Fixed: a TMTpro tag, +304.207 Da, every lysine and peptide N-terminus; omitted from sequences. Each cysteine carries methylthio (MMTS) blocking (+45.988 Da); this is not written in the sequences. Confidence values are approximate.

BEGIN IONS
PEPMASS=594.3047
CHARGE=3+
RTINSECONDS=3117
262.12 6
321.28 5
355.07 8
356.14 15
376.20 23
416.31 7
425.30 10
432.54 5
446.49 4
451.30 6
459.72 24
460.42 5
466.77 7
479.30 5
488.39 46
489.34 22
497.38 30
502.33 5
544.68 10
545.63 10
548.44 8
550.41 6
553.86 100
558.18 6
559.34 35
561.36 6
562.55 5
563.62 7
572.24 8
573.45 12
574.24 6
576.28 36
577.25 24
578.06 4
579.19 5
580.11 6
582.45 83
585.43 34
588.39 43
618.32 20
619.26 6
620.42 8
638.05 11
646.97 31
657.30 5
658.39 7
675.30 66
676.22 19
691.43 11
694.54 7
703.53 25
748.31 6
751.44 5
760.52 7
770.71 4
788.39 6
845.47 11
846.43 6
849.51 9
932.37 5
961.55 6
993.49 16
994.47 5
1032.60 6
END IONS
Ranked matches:
1. EDAAGTSGLGELNSR	99%
Mods: only the fixed ones | Elemental formula: C66[13C]7H122N20[15N]2O29 | Monoisotopic mass: 1779.8924 Da | Precursor mass error: -0.1 ppm | Bonds covered: 11 of 14 | Protein: G patch domain-containing protein 4 (GPATCH4, Q5T3I0) | Location: 266-280 | Taxon: Homo sapiens
Ions assigned: 262.12 = y2+; 376.20 = y3+; 425.30 = b6++; 459.72 = b7-H2O++; 466.77 = y9++; 488.39 = b8-H2O++; 497.38 = b8++; 553.86 = b9++; 573.45 = b10-H2O++; 582.45 = b10++; 588.39 = precursor-H2O+++; 618.32 = y5+; 619.26 = y5+ isotope; 620.42 = b3+; 638.05 = b11-H2O++; 646.97 = b11++; 657.30 = y6-H2O+; 675.30 = y6+; 676.22 = y6+ isotope; 691.43 = b4+; 703.53 = b12++; 748.31 = b5+; 760.52 = b13++; 788.39 = y7+; 845.47 = y8+; 846.43 = y8+ isotope; 849.51 = b6+; 993.49 = b8+; 994.47 = b8+ isotope

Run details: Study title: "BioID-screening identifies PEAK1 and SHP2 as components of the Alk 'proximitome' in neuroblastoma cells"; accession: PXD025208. Origin (species): Homo sapiens. Sample details: strain: neuroblastoma cell line expressing inducible ALK-BirA*; material: cells; extract: streptavidin pull-down of biotinylated proteins. The peptides come from proteins digested with trypsin. Acquisition details: instrument Orbitrap Fusion Lumos, fragmentation CID. Expect fragment mass errors of up to 0.5 m/z.